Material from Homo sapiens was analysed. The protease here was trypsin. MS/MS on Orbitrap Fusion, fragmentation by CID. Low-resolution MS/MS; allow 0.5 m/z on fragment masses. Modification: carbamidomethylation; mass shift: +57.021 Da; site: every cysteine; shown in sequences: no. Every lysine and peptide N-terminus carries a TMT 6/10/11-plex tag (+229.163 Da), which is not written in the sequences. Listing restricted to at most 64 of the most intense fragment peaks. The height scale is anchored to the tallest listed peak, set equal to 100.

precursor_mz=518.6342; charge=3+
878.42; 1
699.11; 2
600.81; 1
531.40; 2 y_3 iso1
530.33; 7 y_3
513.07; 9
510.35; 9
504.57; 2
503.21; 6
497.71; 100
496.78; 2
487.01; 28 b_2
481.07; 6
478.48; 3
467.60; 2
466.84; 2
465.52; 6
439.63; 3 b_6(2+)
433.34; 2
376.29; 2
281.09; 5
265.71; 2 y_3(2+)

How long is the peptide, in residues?
The peptide has 10 residues.

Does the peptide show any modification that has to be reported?
Yes. Modification(s): oxidation on M7.

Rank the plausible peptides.
1) RTYVGAM[Oxidation]PGK (prob. 0.99)

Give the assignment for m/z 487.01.
Peak m/z 487.01 -> b_2: the first 2 residues (RT), charge 1+.

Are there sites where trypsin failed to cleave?
1: after R1.

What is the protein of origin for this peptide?
Lon protease homolog, mitochondrial (LONP1, P36776), residues 563 to 572.

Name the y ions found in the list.
y3.